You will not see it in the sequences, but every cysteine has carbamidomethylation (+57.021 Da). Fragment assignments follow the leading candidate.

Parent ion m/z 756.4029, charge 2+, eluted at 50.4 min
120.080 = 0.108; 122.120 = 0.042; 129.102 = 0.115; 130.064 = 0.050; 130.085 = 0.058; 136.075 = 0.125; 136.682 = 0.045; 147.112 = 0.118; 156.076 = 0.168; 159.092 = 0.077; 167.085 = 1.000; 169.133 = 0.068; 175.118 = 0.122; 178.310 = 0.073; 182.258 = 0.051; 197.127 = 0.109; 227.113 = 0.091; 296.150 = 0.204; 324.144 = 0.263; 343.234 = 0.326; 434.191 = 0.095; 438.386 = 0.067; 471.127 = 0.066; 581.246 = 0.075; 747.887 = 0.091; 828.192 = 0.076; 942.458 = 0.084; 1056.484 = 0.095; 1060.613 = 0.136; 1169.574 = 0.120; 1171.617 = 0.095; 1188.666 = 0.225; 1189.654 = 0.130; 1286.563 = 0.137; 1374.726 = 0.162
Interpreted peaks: 147.112 -> y1, 343.234 -> y3, 1060.613 -> y9, 1188.666 -> y10, 1374.726 -> y11, 324.144 -> b2, 581.246 -> b4, 942.458 -> b7, 1056.484 -> b8, 1169.574 -> b9, 129.102 -> y1-H2O, 130.085 -> y1-NH3, 1171.617 -> y10-NH3, 434.191 -> b3-H2O, 296.150 -> a2, 747.887 -> precursor-NH3++, 169.133 -> int PV-CO, 197.127 -> int PV, 120.080 -> F immonium, 159.092 -> W immonium
Assignment: HWQEITFNLPVK - secure, 99%
Modifications: none
Elemental formula: C72H106N18O18
Theoretical neutral mass: 1510.7932 Da
Precursor error: -1.3 ppm
Intensity explained: 54%
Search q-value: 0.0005

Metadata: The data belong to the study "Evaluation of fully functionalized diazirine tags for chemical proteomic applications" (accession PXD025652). Derived from Homo sapiens. Proteolysis was carried out with trypsin. Acquisition: HCD on Orbitrap Fusion Lumos.